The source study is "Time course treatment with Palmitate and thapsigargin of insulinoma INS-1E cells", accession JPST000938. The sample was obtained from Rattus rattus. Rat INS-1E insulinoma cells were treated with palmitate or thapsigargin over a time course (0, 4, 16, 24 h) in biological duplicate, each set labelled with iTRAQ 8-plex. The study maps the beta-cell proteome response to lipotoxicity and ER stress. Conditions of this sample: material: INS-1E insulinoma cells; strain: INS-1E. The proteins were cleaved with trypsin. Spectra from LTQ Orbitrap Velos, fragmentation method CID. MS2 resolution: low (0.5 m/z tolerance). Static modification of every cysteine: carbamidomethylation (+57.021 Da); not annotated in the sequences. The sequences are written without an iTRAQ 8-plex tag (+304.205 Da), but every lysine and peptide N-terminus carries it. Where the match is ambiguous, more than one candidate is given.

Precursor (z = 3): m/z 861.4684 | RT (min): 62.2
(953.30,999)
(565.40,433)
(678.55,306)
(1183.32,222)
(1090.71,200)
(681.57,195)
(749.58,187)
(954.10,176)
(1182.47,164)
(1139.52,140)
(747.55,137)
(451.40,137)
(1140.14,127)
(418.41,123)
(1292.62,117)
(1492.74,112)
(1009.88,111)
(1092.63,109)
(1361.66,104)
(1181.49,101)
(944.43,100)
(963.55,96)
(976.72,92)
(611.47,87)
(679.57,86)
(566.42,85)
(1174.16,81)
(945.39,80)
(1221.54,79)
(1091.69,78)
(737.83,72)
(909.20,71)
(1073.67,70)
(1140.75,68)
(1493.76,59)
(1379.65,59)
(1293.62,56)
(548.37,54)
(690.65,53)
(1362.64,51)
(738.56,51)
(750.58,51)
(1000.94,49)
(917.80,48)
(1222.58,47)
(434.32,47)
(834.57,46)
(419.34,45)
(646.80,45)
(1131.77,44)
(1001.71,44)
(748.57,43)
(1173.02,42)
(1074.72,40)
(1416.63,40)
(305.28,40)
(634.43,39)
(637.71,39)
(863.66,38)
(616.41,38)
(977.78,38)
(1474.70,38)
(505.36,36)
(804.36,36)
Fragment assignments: 451.40 -> y1+, 565.40 -> y2+, 678.55 -> y3+, 749.58 -> y4+, 863.66 -> y5+, 976.72 -> y6+, 1090.71 -> y7+, 418.41 -> b1+, 505.36 -> b2+, 747.55 -> b5+, 834.57 -> b6+, 963.55 -> b7+, 1092.63 -> b8+, 1221.54 -> b9+, 611.47 -> b9++, 1292.62 -> b10+, 646.80 -> b10++, 1379.65 -> b11+, 690.65 -> b11++, 1492.74 -> b12+, 953.30 -> b16++, 1009.88 -> b17++, 434.32 -> y1-NH3+, 548.37 -> y2-NH3+, 1073.67 -> y7-NH3+, 681.57 -> y10++ or b11-H2O++, 419.34 -> b1+ isotope, 566.42 -> y2+ isotope, 679.57 -> y3+ isotope, 748.57 -> b5+ isotope, 750.58 -> y4+ isotope, 977.78 -> y6+ isotope, 1074.72 -> y7-NH3+ isotope, 1091.69 -> y7+ isotope, 1222.58 -> b9+ isotope, 1293.62 -> b10+ isotope, 1493.76 -> b12+ isotope
Putative IDs:
- LSGGQSEEEASINLNAINK (prob. 0.99)
Elemental formula: C95[13C]14H184N30[15N]2O39 | Precursor error: +1.0 ppm | Measured neutral mass: 2581.383 Da | Order not fixed by the main ion series: G3-Q5